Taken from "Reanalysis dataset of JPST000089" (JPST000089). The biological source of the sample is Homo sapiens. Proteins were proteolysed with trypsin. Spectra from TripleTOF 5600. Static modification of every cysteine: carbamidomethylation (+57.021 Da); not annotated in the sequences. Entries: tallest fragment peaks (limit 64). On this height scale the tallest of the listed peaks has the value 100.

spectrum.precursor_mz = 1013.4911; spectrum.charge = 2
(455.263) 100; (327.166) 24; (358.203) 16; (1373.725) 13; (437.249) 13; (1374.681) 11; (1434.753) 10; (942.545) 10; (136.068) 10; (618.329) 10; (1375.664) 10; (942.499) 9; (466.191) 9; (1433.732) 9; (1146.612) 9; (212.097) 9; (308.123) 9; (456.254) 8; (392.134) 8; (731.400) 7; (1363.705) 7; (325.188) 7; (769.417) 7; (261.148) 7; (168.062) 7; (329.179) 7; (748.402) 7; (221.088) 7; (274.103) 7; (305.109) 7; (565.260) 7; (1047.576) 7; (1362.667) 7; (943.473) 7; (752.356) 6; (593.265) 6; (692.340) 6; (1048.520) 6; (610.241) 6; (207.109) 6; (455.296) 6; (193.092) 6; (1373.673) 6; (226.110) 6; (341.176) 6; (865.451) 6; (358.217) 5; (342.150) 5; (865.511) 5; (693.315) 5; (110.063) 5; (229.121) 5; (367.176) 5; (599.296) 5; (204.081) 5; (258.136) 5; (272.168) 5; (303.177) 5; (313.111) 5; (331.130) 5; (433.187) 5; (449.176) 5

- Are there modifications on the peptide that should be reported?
  None.

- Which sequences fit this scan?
  GESGYVASEGFPNLYPPNK
Match probability: 99%
Runners-up: nothing close

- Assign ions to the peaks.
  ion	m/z
b3	274.10
SGY internal	308.12
b4-H2O	313.11
PNL internal	325.19
b4	331.13
y3-NH3	341.18
y3	358.20
y4	455.26
b6	593.27
y5	618.33
y6	731.40
y8	942.50
y10	1146.61
y12	1362.67
y13	1433.73

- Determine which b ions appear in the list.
  b3, b4 and b6.